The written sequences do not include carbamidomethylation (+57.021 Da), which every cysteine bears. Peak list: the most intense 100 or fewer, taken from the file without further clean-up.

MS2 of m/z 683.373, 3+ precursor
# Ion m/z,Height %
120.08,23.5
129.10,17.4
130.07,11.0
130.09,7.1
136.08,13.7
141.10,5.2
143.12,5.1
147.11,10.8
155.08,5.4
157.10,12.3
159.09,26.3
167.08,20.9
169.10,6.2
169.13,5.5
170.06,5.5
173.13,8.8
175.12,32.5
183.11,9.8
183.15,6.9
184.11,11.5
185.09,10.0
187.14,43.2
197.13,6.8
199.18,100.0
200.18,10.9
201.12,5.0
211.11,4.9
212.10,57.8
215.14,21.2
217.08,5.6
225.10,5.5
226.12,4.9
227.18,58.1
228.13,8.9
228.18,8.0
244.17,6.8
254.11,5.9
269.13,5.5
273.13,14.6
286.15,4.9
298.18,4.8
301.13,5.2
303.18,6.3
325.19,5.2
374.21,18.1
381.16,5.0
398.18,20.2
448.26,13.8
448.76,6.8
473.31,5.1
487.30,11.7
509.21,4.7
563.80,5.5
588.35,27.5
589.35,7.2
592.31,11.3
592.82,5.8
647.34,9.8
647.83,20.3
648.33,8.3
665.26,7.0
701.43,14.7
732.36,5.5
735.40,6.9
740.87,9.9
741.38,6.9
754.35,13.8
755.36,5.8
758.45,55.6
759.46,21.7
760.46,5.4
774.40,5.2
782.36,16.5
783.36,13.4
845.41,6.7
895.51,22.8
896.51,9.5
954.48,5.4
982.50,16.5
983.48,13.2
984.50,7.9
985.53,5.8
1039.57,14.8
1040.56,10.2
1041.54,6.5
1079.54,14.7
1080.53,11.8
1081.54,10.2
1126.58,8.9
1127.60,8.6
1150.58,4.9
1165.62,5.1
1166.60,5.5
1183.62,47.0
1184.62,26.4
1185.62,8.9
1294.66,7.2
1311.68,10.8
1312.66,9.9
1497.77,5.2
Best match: LLLPNWQGSGSHGLTIAQR, 99%
Modifications: none
Matched intensity: 66%
Bonds covered: 14 of 18
Taxon: Homo sapiens
Precursor neutral mass: 2047.097 Da
Order not fixed by the main ion series: L3-N5, G10-S11
Annotated peaks:
imm. W 159.09
y1 175.12
int. PN-CO 184.11
int. LT-CO 187.14
int. LT-H2O 197.13
a2 199.18
a2+i 200.18
int. PN 212.10
int. LT 215.14
int. SH 225.10
b2 227.18
b2+i 228.18
int. NW-CO 273.13
y2-NH3 286.15
int. NW 301.13
y2 303.18
int. LPN 325.19
y3 374.21
int. PNW 398.18
y8²⁺ 448.26
y8²⁺+i 448.76
y4 487.30
y11²⁺ 563.80
y5 588.35
y5+i 589.35
y12²⁺ 592.31
y12²⁺+i 592.82
y13-H2O²⁺ 647.34
y13-NH3²⁺ 647.83
y13-NH3²⁺+i 648.33
y6 701.43
y14-NH3²⁺ 740.87
y7 758.45
y7+i 759.46
y7+2i 760.46
y8 895.51
y8+i 896.51
y10 1039.57
y11 1126.58
y11+i 1127.60
y12-H2O 1165.62
y12-NH3 1166.60
y12 1183.62
y12+i 1184.62
y12+2i 1185.62
y13-NH3 1294.66
y13 1311.68
y14 1497.77

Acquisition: Taxonomy: Homo sapiens. The sample: strain: primary fibroblasts; material: cell pellet; genotype: wild type; time: 0 days of labeling; growth state: confluent quiescent. Fragment ions were generated by HCD.